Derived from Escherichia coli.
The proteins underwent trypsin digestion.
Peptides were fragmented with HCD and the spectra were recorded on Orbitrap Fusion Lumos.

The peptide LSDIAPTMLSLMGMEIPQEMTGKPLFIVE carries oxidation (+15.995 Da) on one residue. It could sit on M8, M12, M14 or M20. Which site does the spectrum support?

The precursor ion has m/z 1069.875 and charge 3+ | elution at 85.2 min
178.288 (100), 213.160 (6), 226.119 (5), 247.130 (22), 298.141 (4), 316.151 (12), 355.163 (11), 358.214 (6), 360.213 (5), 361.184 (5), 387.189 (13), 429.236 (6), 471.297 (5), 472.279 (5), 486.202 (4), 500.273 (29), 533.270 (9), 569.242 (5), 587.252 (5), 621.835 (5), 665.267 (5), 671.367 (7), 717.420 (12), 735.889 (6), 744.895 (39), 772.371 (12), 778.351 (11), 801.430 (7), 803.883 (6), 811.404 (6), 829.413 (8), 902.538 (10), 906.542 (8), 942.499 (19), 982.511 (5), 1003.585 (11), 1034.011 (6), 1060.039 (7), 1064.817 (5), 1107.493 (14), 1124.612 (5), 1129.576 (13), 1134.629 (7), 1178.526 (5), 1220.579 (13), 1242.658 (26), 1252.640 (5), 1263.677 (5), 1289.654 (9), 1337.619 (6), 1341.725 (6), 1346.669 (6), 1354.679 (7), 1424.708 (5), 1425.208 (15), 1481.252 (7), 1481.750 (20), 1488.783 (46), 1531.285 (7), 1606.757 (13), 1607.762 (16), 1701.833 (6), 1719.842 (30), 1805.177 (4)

ion(s): b(12) at 1289.654 and b(13) at 1346.669 | fits: M12 | does not fit: M14. The signal assigned to b(8) at 829.413 and b(9) at 942.499 is compatible with M12 and not with M8. y(13)^2 at 744.895, y(13) at 1488.783 and b(16) at 1719.842 can be explained by M12 but not by M20. LSDIAPTMLSLM(ox)GMEIPQEMTGKPLFIVE, with M12 as the site.

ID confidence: fairly high
Fragment annotation:
m/z 213.160: int(IV)
m/z 226.119: int(PQ)
m/z 247.130: y(2)
m/z 298.141: b(3)-H2O
m/z 316.151: b(3)
m/z 355.163: int(PQE)
m/z 358.214: int(PLF)
m/z 360.213: y(3)
m/z 387.189: int(SDIA)
m/z 429.236: b(4)
m/z 471.297: int(PLFI)
m/z 472.279: a(5)
m/z 486.202: int(PQEM)
m/z 500.273: b(5)
m/z 587.252: int(PQEMT)
m/z 717.420: y(6)
m/z 735.889: y(13)-H2O^2
m/z 744.895: y(13)^2
m/z 801.430: y(14)^2
m/z 811.404: b(8)-H2O
m/z 829.413: b(8)
m/z 902.538: y(8)
m/z 942.499: b(9)
m/z 1003.585: y(9)
m/z 1124.612: b(11)-H2O
m/z 1134.629: y(10)
m/z 1263.677: y(11)
m/z 1289.654: b(12)
m/z 1346.669: b(13)
m/z 1354.679: y(24)^2
m/z 1424.708: b(26)^2
m/z 1425.208: b(26)^2 iso1
m/z 1481.252: b(27)^2
m/z 1481.750: b(27)^2 iso1
m/z 1488.783: y(13)
m/z 1606.757: b(15)
m/z 1607.762: b(15) iso1
m/z 1701.833: b(16)-H2O
m/z 1719.842: b(16)